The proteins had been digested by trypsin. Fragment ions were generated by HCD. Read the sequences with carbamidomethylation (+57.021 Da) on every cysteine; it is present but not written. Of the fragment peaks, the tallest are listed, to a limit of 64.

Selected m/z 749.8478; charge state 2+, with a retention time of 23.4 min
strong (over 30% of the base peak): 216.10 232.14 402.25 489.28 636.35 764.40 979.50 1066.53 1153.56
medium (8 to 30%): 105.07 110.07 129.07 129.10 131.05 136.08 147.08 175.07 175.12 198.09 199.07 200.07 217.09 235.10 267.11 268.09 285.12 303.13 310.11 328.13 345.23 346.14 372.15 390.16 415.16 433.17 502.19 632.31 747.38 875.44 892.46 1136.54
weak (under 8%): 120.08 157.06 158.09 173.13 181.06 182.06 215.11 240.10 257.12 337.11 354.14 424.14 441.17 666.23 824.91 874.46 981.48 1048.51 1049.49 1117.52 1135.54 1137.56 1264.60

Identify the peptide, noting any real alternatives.
(+43.01)-SSQSSSQQFSGIGR (99%)

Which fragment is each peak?
120.08	imm. F
131.05	b1
147.08	internal SS-CO
157.06	internal SS-H2O
158.09	y1-NH3
175.07	internal SS
175.12	y1
198.09	internal SQ-H2O
200.07	b2-H2O
215.11	y2-NH3
216.10	internal SQ
232.14	y2
257.12	internal QQ
285.12	internal SQS-H2O
303.13	internal SQS
328.13	b3-H2O
345.23	y3
346.14	b3
390.16	internal SQSS
402.25	y4
415.16	b4-H2O
433.17	b4
489.28	y5
502.19	b5-H2O
632.31	y12-H2O++
636.35	y6
747.38	y7-NH3
764.40	y7
874.46	y8-H2O
875.44	y8-NH3
892.46	y8
979.50	y9
1048.51	y10-H2O
1049.49	y10-NH3
1066.53	y10
1135.54	y11-H2O
1136.54	y11-NH3
1153.56	y11

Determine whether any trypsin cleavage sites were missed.
No.

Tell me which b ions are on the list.
b1, b3 and b4.